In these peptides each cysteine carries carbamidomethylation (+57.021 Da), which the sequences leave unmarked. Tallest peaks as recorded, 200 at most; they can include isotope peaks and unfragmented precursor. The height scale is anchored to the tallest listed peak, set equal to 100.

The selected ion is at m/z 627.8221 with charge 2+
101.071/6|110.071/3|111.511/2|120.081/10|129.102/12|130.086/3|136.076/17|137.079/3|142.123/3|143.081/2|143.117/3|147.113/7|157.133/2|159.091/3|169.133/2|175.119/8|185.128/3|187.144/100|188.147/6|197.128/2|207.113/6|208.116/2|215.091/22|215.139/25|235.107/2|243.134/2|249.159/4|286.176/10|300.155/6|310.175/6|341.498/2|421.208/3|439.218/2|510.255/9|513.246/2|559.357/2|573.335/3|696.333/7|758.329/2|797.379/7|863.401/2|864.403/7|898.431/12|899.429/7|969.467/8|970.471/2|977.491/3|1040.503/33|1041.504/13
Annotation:
mz,ion
147.113,y1
310.175,y2
439.218,y3
510.255,y4
696.333,y5
797.379,y6
898.431,y7
969.467,y8
1040.503,y9
215.139,b2
286.176,b3
129.102,y1-H2O
130.086,y1-NH3
421.208,y3-H2O
197.128,b2-H2O
187.144,a2
143.081,int(AA)
157.133,int(IA-CO)
185.128,int(IA)
136.076,Y immonium
159.091,W immonium
137.079,Y immonium iso1
188.147,a2 iso1
899.429,y7 iso1
970.471,y8 iso1
1041.504,y9 iso1
Top candidate: TIAATTWAEYK
Est. probability: 0.99
Modified residues: none
Calculated mass: 1253.6292 Da
Mass error: +0.4 ppm
Bond coverage: 9 of 10
Residues the ladder does not order: T1-I2

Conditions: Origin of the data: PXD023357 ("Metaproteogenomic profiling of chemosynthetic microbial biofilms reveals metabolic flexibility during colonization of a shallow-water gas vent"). Protein digestion was performed with trypsin.